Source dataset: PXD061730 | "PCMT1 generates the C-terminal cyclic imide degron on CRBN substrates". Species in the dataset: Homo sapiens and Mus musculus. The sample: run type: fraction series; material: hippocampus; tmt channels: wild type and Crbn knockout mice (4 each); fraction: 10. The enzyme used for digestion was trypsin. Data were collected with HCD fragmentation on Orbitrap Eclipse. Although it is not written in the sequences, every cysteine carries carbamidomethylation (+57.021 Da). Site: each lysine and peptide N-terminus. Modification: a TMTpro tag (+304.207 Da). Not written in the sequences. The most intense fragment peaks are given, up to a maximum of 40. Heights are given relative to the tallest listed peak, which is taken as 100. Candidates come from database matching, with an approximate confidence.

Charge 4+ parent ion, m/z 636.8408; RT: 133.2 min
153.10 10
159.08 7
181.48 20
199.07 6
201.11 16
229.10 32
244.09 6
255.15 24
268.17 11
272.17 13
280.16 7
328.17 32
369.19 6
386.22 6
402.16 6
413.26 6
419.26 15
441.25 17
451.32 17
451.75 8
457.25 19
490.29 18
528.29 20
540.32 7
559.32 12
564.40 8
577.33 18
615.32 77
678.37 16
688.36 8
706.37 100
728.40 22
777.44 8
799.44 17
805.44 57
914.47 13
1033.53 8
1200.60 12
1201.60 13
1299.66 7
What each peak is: y2 at 272.17; y3 at 386.22; y4 at 457.25; y5 at 528.29; y6 at 615.32; y7 at 728.40; y8 at 799.44; y9 at 914.47; y12 at 1200.60; y13 at 1299.66; b1 at 419.26; b2 at 490.29; b3 at 577.33; b4 at 706.37; b5 at 805.44; b7 at 1033.53; y2-NH3 at 255.15; y3-NH3 at 369.19; b3-H2O at 559.32; b4-H2O at 688.36; a4 at 678.37; a5 at 777.44; int AS at 159.08; int PM-CO at 201.11; int PM at 229.10; int QD at 244.09; int VPM at 328.17; int GTQD at 402.16; int PMVL at 441.25; int PMVLV at 540.32; y12 M+1 at 1201.60
Candidate: NASEVPMVLVGTQDAISAANPR
Probability: 99%
Formula: C102[13C]7H183N29[15N]2O36S; Calculated monoisotopic mass: 2543.3338 Da; Precursor error: +0.1 ppm; Bond coverage: 16 of 21; Neutral mass: 2543.334 Da; Residues the ladder does not order: P6-M7, V8-L9, G11-Q13, P21-R22